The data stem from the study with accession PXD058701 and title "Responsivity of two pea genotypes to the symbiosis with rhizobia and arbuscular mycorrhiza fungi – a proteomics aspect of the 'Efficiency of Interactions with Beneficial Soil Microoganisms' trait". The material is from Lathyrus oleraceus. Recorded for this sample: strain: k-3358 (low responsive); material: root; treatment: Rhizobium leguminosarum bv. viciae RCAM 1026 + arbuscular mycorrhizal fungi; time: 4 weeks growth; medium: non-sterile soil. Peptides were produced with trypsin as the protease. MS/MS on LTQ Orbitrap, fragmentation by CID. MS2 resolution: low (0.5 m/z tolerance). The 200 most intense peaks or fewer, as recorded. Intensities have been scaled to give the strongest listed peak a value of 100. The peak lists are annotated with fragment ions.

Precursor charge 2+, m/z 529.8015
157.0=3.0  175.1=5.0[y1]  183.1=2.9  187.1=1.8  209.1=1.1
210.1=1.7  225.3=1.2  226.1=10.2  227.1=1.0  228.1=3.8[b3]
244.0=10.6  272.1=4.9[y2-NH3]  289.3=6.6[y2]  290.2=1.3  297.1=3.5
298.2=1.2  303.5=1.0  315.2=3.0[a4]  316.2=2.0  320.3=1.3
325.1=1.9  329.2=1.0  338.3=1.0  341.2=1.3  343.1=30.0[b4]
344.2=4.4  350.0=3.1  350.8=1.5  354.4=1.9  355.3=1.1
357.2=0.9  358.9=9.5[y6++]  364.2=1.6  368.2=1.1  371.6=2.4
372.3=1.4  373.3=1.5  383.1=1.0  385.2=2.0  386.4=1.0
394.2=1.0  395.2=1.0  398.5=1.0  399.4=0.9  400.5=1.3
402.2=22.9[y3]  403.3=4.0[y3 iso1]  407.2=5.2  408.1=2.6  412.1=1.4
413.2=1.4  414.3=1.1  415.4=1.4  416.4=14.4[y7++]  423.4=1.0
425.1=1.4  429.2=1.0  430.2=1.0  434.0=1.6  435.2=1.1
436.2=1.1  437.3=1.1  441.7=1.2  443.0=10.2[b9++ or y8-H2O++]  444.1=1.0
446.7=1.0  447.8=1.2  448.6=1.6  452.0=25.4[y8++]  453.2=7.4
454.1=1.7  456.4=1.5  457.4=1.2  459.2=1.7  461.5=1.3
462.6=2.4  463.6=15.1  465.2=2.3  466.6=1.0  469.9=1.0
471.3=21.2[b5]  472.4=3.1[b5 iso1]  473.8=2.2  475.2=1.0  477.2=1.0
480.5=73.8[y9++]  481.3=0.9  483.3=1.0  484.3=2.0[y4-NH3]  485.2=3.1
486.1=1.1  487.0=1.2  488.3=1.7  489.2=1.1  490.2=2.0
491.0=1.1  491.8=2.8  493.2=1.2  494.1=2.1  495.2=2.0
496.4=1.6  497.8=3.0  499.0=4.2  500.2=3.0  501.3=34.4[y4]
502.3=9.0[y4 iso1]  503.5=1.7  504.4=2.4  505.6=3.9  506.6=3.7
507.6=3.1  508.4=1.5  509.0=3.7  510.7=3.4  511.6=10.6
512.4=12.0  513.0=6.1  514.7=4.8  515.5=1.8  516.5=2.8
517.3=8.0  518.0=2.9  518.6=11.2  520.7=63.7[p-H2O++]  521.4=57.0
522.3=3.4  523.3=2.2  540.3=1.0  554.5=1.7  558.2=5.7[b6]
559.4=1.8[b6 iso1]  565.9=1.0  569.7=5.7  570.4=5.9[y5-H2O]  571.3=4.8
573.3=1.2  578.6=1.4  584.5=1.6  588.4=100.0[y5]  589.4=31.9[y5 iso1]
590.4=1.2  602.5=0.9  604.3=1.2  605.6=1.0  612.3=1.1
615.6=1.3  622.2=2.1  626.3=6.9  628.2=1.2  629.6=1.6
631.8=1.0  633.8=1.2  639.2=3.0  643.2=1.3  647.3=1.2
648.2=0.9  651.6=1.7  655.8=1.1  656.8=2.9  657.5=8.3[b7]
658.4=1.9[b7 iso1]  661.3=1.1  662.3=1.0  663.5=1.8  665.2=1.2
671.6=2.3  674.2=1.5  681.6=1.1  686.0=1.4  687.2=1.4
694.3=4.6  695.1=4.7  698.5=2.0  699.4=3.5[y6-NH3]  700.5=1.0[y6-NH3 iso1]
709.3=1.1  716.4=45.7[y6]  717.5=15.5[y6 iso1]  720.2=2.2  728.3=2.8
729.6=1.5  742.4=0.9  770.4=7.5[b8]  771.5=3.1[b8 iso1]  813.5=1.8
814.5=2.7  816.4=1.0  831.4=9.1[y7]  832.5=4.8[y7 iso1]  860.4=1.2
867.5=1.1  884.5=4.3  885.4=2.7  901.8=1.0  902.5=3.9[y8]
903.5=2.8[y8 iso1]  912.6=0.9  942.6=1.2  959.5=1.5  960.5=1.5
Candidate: VGADKSVINR
How sure: 99%
Other contenders: -
Mods: none
Mass error: +0.4 ppm
Share of listed intensity explained: 58%
Bond coverage: 9 of 9
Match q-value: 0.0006
Protein match: Pectinesterase (KIW84_034786, A0A9D4Y0A7)
Location: 351-360
Protein's organism: Pisum sativum
Precursor neutral mass: 1057.588 Da
Order not shown by the fragments: none